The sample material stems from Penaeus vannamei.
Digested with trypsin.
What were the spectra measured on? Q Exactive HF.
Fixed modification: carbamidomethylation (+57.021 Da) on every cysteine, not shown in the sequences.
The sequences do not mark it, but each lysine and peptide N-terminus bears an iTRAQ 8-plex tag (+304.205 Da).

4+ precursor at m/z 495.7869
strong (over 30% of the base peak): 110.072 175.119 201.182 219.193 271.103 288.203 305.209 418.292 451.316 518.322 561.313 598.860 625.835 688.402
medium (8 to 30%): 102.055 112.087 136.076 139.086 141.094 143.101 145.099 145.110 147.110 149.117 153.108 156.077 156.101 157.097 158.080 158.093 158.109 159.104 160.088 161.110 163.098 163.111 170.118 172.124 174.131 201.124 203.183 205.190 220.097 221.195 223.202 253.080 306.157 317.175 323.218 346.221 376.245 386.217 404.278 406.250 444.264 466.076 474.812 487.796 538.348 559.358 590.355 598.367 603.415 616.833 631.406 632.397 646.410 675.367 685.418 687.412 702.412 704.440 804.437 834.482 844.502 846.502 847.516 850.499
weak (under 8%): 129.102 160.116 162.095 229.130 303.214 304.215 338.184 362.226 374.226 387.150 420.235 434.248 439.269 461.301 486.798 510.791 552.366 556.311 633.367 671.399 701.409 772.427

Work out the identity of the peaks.
451.32: y1, 538.35: y2, 510.79: y6²⁺, 561.31: y7²⁺, 625.84: y8²⁺, 675.37: y9²⁺, 404.28: b1, 461.30: b2, 518.32: b3, 631.41: b4, 616.83: y8-H2O²⁺, 603.42: a4, 102.06: immonium E, 112.09: immonium R-NH3

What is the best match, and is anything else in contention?
VGGIVETNRPDSK
Confidence: 0.99

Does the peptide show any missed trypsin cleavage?
Missed cleavages: none.

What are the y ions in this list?
y1, y2, y6, y7, y8 and y9.

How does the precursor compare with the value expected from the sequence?
Referenced to the computed m/z of 495.7888, the error is -3.8 ppm.